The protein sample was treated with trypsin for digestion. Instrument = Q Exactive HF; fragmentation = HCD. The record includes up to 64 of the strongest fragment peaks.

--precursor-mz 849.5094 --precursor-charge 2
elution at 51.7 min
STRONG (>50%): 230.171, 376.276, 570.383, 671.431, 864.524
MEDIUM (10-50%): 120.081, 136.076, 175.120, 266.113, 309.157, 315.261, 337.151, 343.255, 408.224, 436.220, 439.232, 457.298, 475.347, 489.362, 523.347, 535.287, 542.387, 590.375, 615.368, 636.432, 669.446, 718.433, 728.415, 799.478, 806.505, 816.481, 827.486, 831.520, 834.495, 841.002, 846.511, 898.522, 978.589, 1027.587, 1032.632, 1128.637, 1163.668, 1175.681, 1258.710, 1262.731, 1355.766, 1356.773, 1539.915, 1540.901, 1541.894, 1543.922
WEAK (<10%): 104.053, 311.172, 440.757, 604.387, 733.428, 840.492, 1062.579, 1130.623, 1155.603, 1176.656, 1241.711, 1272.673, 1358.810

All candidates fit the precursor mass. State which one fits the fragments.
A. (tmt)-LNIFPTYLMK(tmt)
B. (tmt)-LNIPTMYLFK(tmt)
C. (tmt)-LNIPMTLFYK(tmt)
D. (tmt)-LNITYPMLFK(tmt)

Option D, (tmt)-LNITYPMLFK(tmt).

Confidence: 99%
Ion assignments:
- 104.053: immonium M
- 120.081: immonium F
- 136.076: immonium Y
- 230.171: whole tag
- 315.261: a1
- 343.255: b1
- 376.276: y1
- 457.298: b2
- 523.347: y2
- 542.387: a3
- 570.383: b3
- 636.432: y3
- 671.431: b4
- 806.505: a5
- 816.481: b5-H2O
- 834.495: b5
- 841.002: p-NH3++
- 864.524: y5
- 1027.587: y6
- 1062.579: b7
- 1128.637: y7
- 1175.681: b8
- 1241.711: y8
- 1355.766: y9
- 1356.773: y9 isotope